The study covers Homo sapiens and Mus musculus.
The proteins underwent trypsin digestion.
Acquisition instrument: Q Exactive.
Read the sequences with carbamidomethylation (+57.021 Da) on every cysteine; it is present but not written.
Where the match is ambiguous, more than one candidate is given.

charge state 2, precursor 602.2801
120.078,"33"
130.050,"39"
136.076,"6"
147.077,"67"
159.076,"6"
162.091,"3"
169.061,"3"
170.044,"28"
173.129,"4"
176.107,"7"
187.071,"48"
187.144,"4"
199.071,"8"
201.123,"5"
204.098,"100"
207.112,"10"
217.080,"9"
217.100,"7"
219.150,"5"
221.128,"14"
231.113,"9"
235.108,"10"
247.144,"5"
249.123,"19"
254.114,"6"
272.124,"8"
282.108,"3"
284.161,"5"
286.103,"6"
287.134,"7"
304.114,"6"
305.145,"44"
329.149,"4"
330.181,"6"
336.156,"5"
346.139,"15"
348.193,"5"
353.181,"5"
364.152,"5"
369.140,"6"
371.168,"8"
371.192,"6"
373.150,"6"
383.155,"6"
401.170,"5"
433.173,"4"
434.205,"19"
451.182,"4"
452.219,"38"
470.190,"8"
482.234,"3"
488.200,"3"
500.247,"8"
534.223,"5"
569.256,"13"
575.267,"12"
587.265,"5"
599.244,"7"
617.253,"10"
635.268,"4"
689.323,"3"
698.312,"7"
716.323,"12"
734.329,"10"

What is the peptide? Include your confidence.
FSESTTVFTGQ (99%)

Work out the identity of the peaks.
- y2, 204.10
- y1, 147.08
- y2-NH3, 187.07
- y3, 305.15
- y1-NH3, 130.05
- y4, 452.22
- y4-H2O, 434.21
- internal FT, 249.12
- b3-H2O, 346.14
- internal FT-CO, 221.13
- a2, 207.11
- b2, 235.11
- b7-H2O, 734.33
- internal FT-H2O, 231.11
- internal SE, 217.08
- internal SE-H2O, 199.07
- y3-H2O, 287.13
- b2-H2O, 217.10
- internal TG, 159.08
- internal TVF-H2O, 330.18
- internal SES-H2O, 286.10
- internal SES, 304.11
- b5-H2O, 534.22
- b3, 364.15
- internal TV, 201.12
- internal VF, 247.14
- internal VF-CO, 219.15
- internal TVF, 348.19
- a3, 336.16
- b4-H2O, 433.17
- b4, 451.18
- b6-H2O, 635.27
- internal TV-CO, 173.13

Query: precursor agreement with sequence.
With a calculated m/z of 602.2800, the error comes to +0.1 ppm.